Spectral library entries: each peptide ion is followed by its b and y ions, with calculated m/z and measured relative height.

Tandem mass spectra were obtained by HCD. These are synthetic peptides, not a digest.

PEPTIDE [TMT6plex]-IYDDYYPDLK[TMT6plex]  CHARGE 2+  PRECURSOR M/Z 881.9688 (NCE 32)
343.254 440 b1
376.276 290 y1
489.360 999 y2
506.318 140 b2
604.387 50 y3
621.345 480 b3
701.440 899 y4
736.371 749 b4
864.503 220 y5
899.435 400 b5
1027.566 290 y6
1062.498 470 b6
1142.593 230 y7
1159.551 10 b7
1257.620 100 y8
1274.578 380 b8
1387.662 60 b9
1420.683 210 y9

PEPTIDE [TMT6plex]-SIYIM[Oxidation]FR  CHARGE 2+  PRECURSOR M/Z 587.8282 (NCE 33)
175.119 979 y1
317.202 480 b1
322.187 270 y2
430.286 460 b2
469.223 20 y3
582.307 50 y4
593.350 999 b3
706.434 829 b4
745.370 60 y5
853.469 250 b5
858.454 60 y6
1000.538 60 b6

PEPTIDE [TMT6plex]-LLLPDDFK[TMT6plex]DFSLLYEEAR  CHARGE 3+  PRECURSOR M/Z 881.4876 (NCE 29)
175.119 200 y1
246.156 480 y2
343.254 639 b1
375.199 80 y3
456.338 639 b2
569.422 759 b3
700.931 120 b8 2+
758.445 599 b9 2+
780.389 120 y6
781.502 400 b5
831.979 160 b10 2+
873.967 999 y12 2+
896.529 679 b6
931.480 839 y13 2+
988.579 240 b13 2+
1037.520 879 y15 2+
1094.062 440 y16 2+
1127.573 440 y9
1134.632 160 b15 2+
1150.604 519 y17 2+
1199.153 480 b16 2+

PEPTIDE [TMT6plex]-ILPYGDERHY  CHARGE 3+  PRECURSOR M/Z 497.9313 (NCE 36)
182.081 60 y1
302.646 20 y4 2+
319.140 60 y2
343.254 370 b1
456.338 999 b2
475.241 40 y3
518.728 10 y8 2+
587.327 40 b8 2+
604.284 240 y4
716.454 10 b4
719.311 50 y5
776.332 310 y6
888.503 30 b6
939.396 150 y7
1017.545 10 b7
1036.448 50 y8

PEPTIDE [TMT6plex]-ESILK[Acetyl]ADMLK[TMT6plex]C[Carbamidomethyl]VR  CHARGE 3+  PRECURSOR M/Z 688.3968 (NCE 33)
175.119 150 y1
274.187 20 y2
359.213 100 b1
396.242 10 y4 2+
421.763 80 b5 2+
434.218 30 y3
446.245 40 b2
452.784 20 y5 2+
457.281 20 b6 2+
514.795 30 b7 2+
518.304 999 y6 2+
559.329 100 b3
575.817 40 y7 2+
611.336 30 y8 2+
672.413 130 b4
696.389 50 y9 2+
752.931 70 y10 2+
791.476 20 y4
809.473 30 y11 2+
815.486 70 b10 2+
842.518 50 b5
852.989 90 y12 2+
895.501 40 b11 2+
913.556 30 b6
945.036 70 b12 2+
1028.583 210 b7
1035.600 20 y6
1150.627 10 y7
1221.665 20 y8

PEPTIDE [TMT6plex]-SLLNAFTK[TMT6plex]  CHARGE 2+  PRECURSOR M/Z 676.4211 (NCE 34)
317.202 599 b1
376.276 669 y1
430.286 939 b2
477.323 529 y2
543.370 719 b3
624.392 709 y3
657.413 699 b4
695.429 639 y4
728.450 490 b5
809.472 999 y5
875.519 330 b6
922.556 679 y6
1035.640 340 y7

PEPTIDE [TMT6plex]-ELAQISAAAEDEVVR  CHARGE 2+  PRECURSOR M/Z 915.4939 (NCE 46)
175.119 619 y1
274.187 100 y2
359.213 999 b1
373.256 180 y3
472.297 410 b2
502.298 370 y4
543.334 350 b3
617.325 80 y5
671.393 320 b4
746.368 10 y6
784.477 60 b5
817.405 20 y7
871.509 40 b6
888.442 20 y8
942.546 20 b7
959.479 20 y9
1013.583 20 b8
1046.511 40 y10
1159.595 20 y11

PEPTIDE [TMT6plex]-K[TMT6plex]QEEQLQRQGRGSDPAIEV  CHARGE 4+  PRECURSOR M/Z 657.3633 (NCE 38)
118.086 70 y1
247.129 30 y2
294.218 40 b1 2+
358.247 20 b2 2+
360.213 20 y3
422.768 40 b3 2+
487.290 70 b4 2+
500.296 20 b8 3+
528.303 100 y5
551.319 70 b5 2+
561.990 10 b10 3+
587.428 10 b1
607.861 40 b6 2+
614.023 20 b11 3+
643.330 30 y6
662.041 20 b13 3+
671.890 20 b7 2+
700.383 999 b14 3+
732.734 60 b15 3+
756.413 250 b16 3+
794.108 60 b17 3+
827.437 20 y15 2+
837.122 40 b18 3+
844.529 10 b3
1098.598 10 b15 2+

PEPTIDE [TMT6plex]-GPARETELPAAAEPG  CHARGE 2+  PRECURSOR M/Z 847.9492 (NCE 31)
173.092 619 y2
287.192 20 b1
302.135 20 y3
485.761 50 b7 2+
542.303 70 b8 2+
590.830 50 b9 2+
612.299 20 y7
626.348 160 b10 2+
661.867 350 b11 2+
697.385 470 b12 2+
740.425 10 b5
761.907 999 b13 2+
810.433 30 b14 2+
970.516 40 b7
1083.600 60 b8
1251.689 20 b10
1322.727 20 b11
1393.764 40 b12
1522.806 80 b13

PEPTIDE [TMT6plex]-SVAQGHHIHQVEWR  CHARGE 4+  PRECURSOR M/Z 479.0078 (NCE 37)
175.119 470 y1
317.202 440 b1
361.198 989 y2
399.554 80 b9 3+
405.227 360 b6 2+
414.548 40 y9 3+
416.271 999 b2
427.717 160 y6 2+
442.241 100 b10 3+
473.756 859 b7 2+
475.263 80 b11 3+
484.259 40 y7 2+
487.308 799 b3
490.241 559 y3
530.298 340 b8 2+
552.789 130 y8 2+
589.309 659 y4
598.828 250 b9 2+
615.366 280 b4
621.318 50 y9 2+
649.829 70 y10 2+
662.857 30 b10 2+
672.388 410 b5
717.368 450 y5
809.447 529 b6
854.427 509 y6
946.506 60 b7
967.511 200 y7
1059.590 40 b8
1104.570 90 y8

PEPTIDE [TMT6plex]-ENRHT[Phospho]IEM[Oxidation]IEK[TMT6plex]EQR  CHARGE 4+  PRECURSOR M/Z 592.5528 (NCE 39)
175.119 460 y1
303.178 999 y2
315.182 370 b3 2+
359.213 210 b1
383.712 250 b4 2+
395.243 220 y4 2+
432.220 30 y3
459.764 120 y5 2+
473.256 130 b2
516.306 150 y6 2+
589.824 40 y7 2+
595.282 50 b7 2+
629.357 270 b3
654.345 90 y8 2+
710.887 140 y9 2+
766.416 40 b4

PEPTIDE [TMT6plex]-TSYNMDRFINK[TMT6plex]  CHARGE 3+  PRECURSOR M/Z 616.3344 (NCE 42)
331.218 350 b1
376.276 999 y1
418.250 440 b2
453.790 579 y5 2+
490.319 979 y2
511.303 30 y6 2+
549.266 200 b7 2+
576.823 70 y7 2+
581.313 370 b3
603.403 500 y3
622.800 60 b8 2+
633.845 70 y8 2+
695.356 629 b4
736.364 40 b10 2+
750.471 480 y4
758.893 130 y10 2+
826.397 160 b5
941.424 360 b6